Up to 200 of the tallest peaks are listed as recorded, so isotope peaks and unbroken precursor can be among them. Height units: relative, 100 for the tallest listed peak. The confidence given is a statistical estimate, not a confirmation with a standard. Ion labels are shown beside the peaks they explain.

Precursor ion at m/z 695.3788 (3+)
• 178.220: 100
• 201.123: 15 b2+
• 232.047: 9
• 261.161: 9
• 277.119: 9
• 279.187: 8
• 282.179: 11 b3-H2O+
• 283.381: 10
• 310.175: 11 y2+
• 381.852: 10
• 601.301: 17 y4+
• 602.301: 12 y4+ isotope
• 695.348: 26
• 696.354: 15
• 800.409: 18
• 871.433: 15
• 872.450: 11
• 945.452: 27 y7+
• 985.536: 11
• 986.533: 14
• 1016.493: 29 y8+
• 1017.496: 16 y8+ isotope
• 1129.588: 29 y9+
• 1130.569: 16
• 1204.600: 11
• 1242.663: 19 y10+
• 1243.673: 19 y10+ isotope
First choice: ISVAAASK[GG]LLANMVYQYK, 0.90
Formula: C94H154N24O27S; Monoisotopic mass: 2083.1136 Da; Error: +0.5 ppm; Explained intensity: 41%; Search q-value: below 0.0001; Protein match: Proteasome subunit beta type-5 (PSMB5, P28074); Location: 133-150; Stretches of unproven order: I1-S2, V3-K8, N12-V14, Y15-Q16, Y17-K18

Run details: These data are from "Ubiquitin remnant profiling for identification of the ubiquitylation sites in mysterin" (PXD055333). Source organism: Homo sapiens. Recorded for this sample: strain: HEK293T; material: cells; genotype: mysterin RING finger mutant (H4014N) overexpression; extract: K-ε-GG ubiquitin remnant peptide enrichment. Digestion enzyme: trypsin. The instrument was Orbitrap Fusion Lumos, and the fragmentation method was HCD.